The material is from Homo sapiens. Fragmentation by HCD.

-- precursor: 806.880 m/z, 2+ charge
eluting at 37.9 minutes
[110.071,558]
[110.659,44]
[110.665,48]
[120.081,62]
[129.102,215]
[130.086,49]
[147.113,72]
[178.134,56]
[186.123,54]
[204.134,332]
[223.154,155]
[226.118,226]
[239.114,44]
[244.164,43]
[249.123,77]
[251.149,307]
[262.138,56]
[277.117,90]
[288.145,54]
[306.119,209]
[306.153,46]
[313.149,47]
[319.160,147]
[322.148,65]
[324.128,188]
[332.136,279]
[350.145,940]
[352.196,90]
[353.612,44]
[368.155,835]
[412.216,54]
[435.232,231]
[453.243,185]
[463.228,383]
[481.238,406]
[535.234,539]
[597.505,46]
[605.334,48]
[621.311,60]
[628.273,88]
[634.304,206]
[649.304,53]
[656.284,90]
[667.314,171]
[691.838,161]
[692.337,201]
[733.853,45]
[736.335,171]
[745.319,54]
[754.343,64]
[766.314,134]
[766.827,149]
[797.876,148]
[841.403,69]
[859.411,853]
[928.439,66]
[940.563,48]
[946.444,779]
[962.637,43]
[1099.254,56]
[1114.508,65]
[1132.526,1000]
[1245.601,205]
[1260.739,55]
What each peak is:
  147.113 y1
  204.134 y2
  319.160 y3
  535.234 y5
  634.304 y6
  859.411 y8
  946.444 y9
  1132.526 y10
  1245.601 y11
  691.838 y12++
  368.155 b3
  481.238 b4
  667.314 b5
  754.343 b6
  129.102 y1-H2O
  130.086 y1-NH3
  186.123 y2-H2O
  841.403 y8-H2O
  928.439 y9-H2O
  1114.508 y10-H2O
  733.853 y13-NH3++
  350.145 b3-H2O
  463.228 b4-H2O
  649.304 b5-H2O
  736.335 b6-H2O
  453.243 a4
  797.876 parent-H2O++
  223.154 int HL-CO
  226.118 int PQ
  239.114 int TH
  251.149 int HL
  313.149 int SPQ
  352.196 int THL
  412.216 int SPQV
  656.284 int PQVSED
  110.071 immonium H
  692.337 y12++ M+1
Rank 1: ETHLWSPQVSEDGK
ID confidence: 0.99
Alternative assignments: none found
Mods: none
Formula: C70H105N19O25
Source protein: PDZ and LIM domain protein 3 (PDLIM3, Q53GG5)
Position in protein: 84-97
Observed mass: 1611.745 Da
Order not shown by the fragments: E1-T2, P7-Q8, S10-E11